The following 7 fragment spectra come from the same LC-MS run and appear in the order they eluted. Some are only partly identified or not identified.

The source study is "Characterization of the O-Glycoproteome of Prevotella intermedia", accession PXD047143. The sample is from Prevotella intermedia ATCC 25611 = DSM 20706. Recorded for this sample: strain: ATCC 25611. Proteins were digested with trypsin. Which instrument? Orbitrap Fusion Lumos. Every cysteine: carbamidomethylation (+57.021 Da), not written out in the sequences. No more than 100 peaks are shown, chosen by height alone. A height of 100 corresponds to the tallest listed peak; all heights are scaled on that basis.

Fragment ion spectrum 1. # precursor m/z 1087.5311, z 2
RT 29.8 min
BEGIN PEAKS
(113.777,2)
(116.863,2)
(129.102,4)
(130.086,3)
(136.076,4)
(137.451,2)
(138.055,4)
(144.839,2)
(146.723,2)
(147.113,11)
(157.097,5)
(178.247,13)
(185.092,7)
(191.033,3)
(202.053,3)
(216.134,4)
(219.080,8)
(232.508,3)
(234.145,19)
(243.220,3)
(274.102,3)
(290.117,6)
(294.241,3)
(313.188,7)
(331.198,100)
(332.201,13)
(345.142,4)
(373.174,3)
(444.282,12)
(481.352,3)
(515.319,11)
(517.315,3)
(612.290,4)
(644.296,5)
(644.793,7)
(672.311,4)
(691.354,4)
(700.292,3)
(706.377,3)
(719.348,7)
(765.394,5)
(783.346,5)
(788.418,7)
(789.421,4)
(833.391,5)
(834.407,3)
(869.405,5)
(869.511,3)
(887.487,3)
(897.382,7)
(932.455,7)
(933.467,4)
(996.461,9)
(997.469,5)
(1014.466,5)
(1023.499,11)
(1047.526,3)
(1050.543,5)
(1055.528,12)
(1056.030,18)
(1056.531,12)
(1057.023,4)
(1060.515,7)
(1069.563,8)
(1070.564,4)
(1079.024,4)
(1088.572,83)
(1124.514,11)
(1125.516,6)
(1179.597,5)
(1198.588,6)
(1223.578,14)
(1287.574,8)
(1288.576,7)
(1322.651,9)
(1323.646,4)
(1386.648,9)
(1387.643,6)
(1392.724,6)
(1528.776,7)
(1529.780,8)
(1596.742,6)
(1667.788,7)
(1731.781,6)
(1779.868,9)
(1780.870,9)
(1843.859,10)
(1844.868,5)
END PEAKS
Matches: {"AM[Oxidation]AEAGVHNVQYVGTDALPSK": 0.99}
Theoretical neutral mass: 2173.0474 Da | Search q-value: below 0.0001 | Order taken from the database: A1-M2, E4-V7, G14-D16
Peak labels: 129.102 is y1-H2O; 130.086 is y1-NH3; 136.076 is immonium Y; 147.113 is y1; 157.097 is int. GV; 185.092 is int. PS; 216.134 is y2-H2O; 219.080 is b2; 234.145 is y2; 274.102 is int. GTD; 290.117 is b3; 313.188 is y3-H2O; 331.198 is y3; 332.201 is y3 isotope; 345.142 is int. GTDA; 373.174 is int. VGTD; 444.282 is y4; 515.319 is y5; 644.296 is b12 2+; 644.793 is b12 2+ isotope; 719.348 is b8-CH4SO; 783.346 is b8; 788.418 is y8; 789.421 is y8 isotope; 833.391 is b9-CH4SO; 887.487 is y9; 897.382 is b9; 932.455 is b10-CH4SO; 933.467 is b10-CH4SO isotope; 996.461 is b10; 997.469 is b10 isotope; 1050.543 is y10; 1055.528 is prec-CH4SO 2+; 1056.030 is prec-CH4SO 2+ isotope; 1056.531 is prec-CH4SO 2+ 2nd isotope; 1060.515 is b11-CH4SO; 1079.024 is prec-NH3 2+; 1124.514 is b11; 1125.516 is b11 isotope; 1223.578 is b12-CH4SO; 1287.574 is b12; 1288.576 is b12 isotope; 1322.651 is b13-CH4SO; 1323.646 is b13-CH4SO isotope; 1386.648 is b13; 1387.643 is b13 isotope; 1528.776 is y14; 1529.780 is y14 isotope; 1779.868 is b18-CH4SO; 1780.870 is b18-CH4SO isotope; 1843.859 is b18; 1844.868 is b18 isotope

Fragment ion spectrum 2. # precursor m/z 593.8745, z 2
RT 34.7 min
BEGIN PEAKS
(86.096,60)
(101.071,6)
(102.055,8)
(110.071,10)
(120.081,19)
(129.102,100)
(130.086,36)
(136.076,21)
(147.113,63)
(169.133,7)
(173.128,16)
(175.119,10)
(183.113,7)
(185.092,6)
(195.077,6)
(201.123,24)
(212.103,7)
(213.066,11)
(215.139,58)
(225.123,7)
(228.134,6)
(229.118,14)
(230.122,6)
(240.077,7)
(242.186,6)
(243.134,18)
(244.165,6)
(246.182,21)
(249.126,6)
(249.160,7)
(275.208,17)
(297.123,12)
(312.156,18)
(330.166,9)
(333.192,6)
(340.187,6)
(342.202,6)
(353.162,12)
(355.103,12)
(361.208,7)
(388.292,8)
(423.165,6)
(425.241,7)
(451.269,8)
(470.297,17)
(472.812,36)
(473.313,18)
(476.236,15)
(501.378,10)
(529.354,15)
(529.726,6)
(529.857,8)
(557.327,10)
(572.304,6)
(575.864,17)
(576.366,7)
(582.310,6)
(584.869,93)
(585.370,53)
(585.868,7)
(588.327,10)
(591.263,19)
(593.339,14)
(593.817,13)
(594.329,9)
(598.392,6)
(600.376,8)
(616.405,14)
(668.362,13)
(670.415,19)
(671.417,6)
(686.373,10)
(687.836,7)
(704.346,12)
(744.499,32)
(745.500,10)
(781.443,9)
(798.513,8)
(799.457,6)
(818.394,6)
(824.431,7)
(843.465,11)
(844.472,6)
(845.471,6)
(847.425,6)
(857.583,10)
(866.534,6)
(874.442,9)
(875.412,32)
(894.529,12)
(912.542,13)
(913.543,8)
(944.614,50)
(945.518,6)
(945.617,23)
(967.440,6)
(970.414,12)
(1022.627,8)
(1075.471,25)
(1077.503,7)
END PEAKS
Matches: {"ELSLKDLLKK": 0.99}
Theoretical neutral mass: 1185.7333 Da | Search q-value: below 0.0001 | Order taken from the database: none
Peak labels: 86.096 is immonium L/I; 102.055 is a1; 129.102 is y1-H2O; 130.086 is y1-NH3; 147.113 is y1; 173.128 is int. LS-CO; 183.113 is int. LS-H2O; 201.123 is int. LS; 215.139 is a2; 225.123 is b2-H2O; 229.118 is int. DL; 242.186 is int. LK; 243.134 is b2; 275.208 is y2; 312.156 is b3-H2O; 330.166 is b3; 342.202 is int. DLL; 388.292 is y3; 425.241 is b4-H2O; 470.297 is int. LKDL; 472.812 is y8 2+; 473.313 is y8 2+ isotope; 501.378 is y4; 529.354 is y9 2+; 529.857 is y9 2+ isotope; 584.869 is prec-H2O 2+; 585.370 is prec-H2O 2+ isotope; 585.868 is prec-H2O 2+ 2nd isotope; 598.392 is y5-H2O; 616.405 is y5; 668.362 is b6-H2O; 686.373 is b6; 744.499 is y6; 745.500 is y6 isotope; 781.443 is b7-H2O; 799.457 is b7; 857.583 is y7; 894.529 is b8-H2O; 912.542 is b8; 913.543 is b8 isotope; 944.614 is y8; 945.617 is y8 isotope; 1022.627 is b9-H2O

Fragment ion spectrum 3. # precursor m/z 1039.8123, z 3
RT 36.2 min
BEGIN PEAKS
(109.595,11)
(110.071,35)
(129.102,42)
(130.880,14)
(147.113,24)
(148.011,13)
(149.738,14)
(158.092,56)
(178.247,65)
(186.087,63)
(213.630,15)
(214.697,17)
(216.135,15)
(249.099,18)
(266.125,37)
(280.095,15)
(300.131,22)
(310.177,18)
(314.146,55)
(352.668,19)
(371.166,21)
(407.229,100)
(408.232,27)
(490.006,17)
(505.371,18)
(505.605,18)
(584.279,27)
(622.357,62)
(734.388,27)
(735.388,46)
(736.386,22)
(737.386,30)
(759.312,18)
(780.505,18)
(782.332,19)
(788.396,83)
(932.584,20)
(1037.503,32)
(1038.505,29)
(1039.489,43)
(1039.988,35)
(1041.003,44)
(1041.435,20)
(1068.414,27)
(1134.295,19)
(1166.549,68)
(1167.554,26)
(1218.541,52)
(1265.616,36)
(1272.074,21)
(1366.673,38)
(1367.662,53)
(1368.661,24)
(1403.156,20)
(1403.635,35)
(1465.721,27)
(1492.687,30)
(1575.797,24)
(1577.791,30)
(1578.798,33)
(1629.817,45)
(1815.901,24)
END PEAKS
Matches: {"NAQGNVVM[Oxidation]DKFECEVTVENWESKPYK": 0.90}
Theoretical neutral mass: 3116.4219 Da | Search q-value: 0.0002 | Order taken from the database: N1-A2, N5-V6, V7-E21, S22-K23
Peak labels: 129.102 is y1-H2O; 147.113 is y1; 158.092 is a2; 186.087 is b2; 300.131 is int. QGN; 310.177 is y2; 314.146 is b3; 371.166 is b4; 407.229 is y3; 408.232 is y3 isotope; 584.279 is b6; 622.357 is y5

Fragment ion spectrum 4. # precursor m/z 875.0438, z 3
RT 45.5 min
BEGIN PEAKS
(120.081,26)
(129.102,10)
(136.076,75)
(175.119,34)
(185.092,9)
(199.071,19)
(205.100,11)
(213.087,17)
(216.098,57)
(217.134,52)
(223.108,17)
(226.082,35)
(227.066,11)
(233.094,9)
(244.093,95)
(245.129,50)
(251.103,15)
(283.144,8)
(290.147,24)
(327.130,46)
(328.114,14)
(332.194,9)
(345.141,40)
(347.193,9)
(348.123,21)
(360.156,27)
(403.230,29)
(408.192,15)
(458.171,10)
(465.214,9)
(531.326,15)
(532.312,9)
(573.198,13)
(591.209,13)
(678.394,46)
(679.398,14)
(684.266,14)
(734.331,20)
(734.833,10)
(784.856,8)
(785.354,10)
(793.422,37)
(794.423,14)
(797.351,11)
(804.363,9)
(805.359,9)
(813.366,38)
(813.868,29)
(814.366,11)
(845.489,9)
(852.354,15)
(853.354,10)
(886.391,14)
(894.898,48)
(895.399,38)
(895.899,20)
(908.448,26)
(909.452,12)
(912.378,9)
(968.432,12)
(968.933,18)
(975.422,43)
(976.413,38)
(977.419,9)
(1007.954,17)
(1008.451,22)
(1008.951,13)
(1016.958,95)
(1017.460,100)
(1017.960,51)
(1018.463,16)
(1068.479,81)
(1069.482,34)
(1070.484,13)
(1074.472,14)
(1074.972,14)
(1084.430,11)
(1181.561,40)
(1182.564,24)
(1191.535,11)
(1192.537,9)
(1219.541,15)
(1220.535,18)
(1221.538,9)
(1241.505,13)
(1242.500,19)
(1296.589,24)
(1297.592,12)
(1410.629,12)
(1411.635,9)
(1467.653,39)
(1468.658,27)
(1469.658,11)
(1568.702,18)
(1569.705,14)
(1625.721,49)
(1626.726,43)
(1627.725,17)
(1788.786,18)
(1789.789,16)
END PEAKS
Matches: {"IDRNETMDPFYGTGNDICDDFK": 0.90}
Theoretical neutral mass: 2622.1003 Da | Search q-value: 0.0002 | Order taken from the database: I1-D8, P9-F10, G12-N15, C18-K22
Peak labels: 120.081 is immonium F; 129.102 is y1-H2O; 136.076 is immonium Y; 684.266 is y5; 797.351 is y6; 912.378 is y7; 975.422 is b8; 1219.541 is b10; 1220.535 is b10 isotope; 1221.538 is b10 2nd isotope; 1241.505 is y11; 1242.500 is y11 isotope

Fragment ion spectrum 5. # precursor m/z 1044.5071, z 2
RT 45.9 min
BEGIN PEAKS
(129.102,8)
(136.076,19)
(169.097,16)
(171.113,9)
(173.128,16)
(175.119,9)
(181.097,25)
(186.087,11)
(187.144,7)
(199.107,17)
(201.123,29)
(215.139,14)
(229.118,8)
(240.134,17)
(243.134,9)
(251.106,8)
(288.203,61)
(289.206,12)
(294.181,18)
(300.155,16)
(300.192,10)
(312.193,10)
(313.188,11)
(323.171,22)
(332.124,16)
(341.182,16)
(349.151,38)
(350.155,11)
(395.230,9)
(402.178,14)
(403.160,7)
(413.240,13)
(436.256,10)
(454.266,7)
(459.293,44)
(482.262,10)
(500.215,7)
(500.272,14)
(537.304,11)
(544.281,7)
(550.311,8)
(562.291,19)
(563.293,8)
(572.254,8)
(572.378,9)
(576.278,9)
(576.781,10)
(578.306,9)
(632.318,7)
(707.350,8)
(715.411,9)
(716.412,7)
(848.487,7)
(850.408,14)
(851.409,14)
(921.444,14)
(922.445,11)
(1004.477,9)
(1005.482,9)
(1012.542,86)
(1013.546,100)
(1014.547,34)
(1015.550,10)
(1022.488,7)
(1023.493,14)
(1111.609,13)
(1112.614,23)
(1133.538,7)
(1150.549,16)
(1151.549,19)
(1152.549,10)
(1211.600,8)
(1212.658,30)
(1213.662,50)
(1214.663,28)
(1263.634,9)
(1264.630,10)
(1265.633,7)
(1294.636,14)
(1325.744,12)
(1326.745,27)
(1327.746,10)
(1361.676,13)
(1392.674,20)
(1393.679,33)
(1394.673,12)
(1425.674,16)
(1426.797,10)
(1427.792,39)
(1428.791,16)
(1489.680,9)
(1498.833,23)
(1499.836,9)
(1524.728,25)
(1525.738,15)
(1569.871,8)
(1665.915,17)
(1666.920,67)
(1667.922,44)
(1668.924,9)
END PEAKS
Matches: {"SIVEAVMM[Oxidation]DTM[Oxidation]FELPSKK": 0.45, "SIVEAVM[Oxidation]MDTM[Oxidation]FELPSKK": 0.40}
From protein: ATP-dependent Clp protease ATP-binding subunit ClpX (clpX, A0A0H5B2X5)
Peak labels for the first candidate: 129.102 is y1-H2O; 173.128 is a2; 201.123 is b2; 300.192 is b3; 459.293 is y4; 482.262 is b5-H2O; 500.272 is b5; 572.378 is y5; 848.487 is y7; 1211.600 is y10; 1294.636 is y11-CH4SO; 1425.674 is y12-CH4SO; 1489.680 is y12
Probably co-isolated: QGYAPAATITVPAEAAAVDLR (2+), giving 175.119 is y1; 186.087 is b2; 288.203 is y2; 349.151 is b3; 715.411 is y7; 1012.542 is y10; 1111.609 is y11; 1212.658 is y12; 1325.744 is y13; 1426.797 is y14; 1665.915 is y17

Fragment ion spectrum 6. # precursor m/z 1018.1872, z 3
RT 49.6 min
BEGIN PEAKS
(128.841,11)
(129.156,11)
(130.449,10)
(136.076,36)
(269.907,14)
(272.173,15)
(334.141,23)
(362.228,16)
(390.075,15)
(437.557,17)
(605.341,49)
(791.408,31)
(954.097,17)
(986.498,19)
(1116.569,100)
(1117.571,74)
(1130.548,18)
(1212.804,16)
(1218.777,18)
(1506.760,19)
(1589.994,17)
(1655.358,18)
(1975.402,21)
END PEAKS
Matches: {"VSVHAYSLESGKTLTYSLPLDADGYIPR": 0.60}
Peak labels: 136.076 is immonium Y; 272.173 is y2; 605.341 is y5; 791.408 is y7; 986.498 is b9; 1116.569 is y10; 1117.571 is y10 isotope; 1130.548 is b11

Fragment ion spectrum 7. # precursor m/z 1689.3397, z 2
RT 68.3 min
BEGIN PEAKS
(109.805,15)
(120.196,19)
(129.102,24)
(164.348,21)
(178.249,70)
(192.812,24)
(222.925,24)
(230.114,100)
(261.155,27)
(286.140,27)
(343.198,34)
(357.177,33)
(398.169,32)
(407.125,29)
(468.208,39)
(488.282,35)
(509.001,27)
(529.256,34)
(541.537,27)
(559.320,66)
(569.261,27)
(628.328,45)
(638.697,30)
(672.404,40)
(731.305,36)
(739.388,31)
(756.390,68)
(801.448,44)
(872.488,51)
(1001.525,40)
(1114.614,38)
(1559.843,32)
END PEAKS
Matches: {"TQLQDAVPMTSGQEFNAFANLLEAEIANLNK": 0.90}
Theoretical neutral mass: 3376.6609 Da | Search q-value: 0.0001 | Order taken from the database: T1-Q2, Q4-V7, P8-A17, F18-L21, N28-L29, N30-K31
Peak labels: 129.102 is y1-H2O; 230.114 is b2; 261.155 is y2; 286.140 is int. DAV; 343.198 is b3; 357.177 is int. LQD; 488.282 is y4; 559.320 is y5; 569.261 is b5-NH3; 672.404 is y6; 756.390 is b7; 801.448 is y7; 872.488 is y8; 1001.525 is y9; 1114.614 is y10; 1559.843 is y14